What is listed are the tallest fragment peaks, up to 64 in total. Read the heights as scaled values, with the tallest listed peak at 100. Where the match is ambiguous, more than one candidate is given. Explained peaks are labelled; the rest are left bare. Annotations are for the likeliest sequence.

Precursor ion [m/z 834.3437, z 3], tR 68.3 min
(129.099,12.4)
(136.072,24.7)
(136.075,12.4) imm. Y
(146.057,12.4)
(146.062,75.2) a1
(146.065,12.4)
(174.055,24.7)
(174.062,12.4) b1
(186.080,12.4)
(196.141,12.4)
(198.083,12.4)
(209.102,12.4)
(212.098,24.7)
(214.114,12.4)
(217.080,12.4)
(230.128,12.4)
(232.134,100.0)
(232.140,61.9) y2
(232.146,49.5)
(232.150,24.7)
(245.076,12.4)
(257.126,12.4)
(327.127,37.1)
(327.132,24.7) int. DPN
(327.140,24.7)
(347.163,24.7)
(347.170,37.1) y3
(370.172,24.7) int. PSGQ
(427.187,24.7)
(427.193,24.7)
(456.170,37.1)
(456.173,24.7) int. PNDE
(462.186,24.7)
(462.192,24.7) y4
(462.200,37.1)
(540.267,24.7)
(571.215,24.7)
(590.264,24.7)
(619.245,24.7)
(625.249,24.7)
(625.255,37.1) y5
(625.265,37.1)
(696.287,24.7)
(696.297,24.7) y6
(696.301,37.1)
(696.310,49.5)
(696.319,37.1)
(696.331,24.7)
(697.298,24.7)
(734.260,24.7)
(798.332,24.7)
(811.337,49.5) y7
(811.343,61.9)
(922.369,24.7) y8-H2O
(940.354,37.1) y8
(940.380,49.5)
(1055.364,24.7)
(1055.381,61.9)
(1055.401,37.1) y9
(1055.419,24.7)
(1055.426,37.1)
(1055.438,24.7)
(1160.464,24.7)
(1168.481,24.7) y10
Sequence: (ac)-MDPNDEYGPSGQIDEDAYDDGR [highly likely]
Elemental formula: C102H145N27O45S; Monoisotopic mass: 2499.9609 Da; Precursor mass error: +19.3 ppm; Explained intensity: 28%; Bond coverage: 10 of 21

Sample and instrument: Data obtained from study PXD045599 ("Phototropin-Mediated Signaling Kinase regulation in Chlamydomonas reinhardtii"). Species: Chlamydomonas reinhardtii. Proteolysis was carried out with trypsin. Measured on TripleTOF 5600.